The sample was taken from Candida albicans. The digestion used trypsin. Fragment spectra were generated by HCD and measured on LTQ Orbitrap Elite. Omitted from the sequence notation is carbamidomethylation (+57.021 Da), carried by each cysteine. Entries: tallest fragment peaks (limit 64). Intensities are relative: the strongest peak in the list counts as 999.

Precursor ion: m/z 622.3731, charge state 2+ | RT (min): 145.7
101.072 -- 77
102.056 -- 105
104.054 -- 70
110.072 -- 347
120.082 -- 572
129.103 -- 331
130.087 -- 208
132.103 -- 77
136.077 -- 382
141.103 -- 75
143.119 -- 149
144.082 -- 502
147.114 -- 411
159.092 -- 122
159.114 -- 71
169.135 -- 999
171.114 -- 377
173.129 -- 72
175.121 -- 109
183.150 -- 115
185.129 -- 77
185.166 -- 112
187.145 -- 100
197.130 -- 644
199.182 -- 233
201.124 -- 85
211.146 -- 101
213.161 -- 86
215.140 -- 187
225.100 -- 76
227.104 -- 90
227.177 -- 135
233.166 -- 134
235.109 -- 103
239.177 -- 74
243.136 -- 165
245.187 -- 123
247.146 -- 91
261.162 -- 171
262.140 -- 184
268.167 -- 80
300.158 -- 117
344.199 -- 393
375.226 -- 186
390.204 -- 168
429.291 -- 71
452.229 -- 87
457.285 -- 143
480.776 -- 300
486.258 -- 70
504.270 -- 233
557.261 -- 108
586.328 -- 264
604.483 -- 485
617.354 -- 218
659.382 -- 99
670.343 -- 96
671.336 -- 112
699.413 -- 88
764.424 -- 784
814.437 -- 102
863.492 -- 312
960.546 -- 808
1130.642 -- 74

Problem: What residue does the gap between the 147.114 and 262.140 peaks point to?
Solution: The two peaks differ by 115.026; this matches aspartate (D), residue mass 115.027.

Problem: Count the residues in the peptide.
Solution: 11 residues in total.

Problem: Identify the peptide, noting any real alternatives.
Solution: LGLPVFLELDK, 0.99

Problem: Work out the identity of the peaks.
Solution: [(102.056, "Imm-E"), (120.082, "Imm-F"), (129.103, "y1-H2O"), (130.087, "y1-NH3"), (143.119, "a2"), (147.114, "y1"), (171.114, "b2"), (262.140, "y2"), (268.167, "int GLP"), (344.199, "int PVF"), (375.226, "y3"), (390.204, "int FLE"), (457.285, "int LPVF"), (480.776, "y8^2"), (486.258, "y4-H2O"), (504.270, "y4"), (586.328, "int PVFLE"), (617.354, "y5"), (699.413, "int PVFLEL"), (764.424, "y6"), (863.492, "y7"), (960.546, "y8"), (1130.642, "y10")]

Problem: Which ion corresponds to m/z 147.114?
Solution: m/z 147.114 corresponds to y1, i.e. the last residue (K), charge 1+.

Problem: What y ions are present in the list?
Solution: y1, y2, y3, y4, y5, y6, y7, y8 and y10.

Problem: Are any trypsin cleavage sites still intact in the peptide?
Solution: No site was missed.

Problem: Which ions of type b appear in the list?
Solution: b2.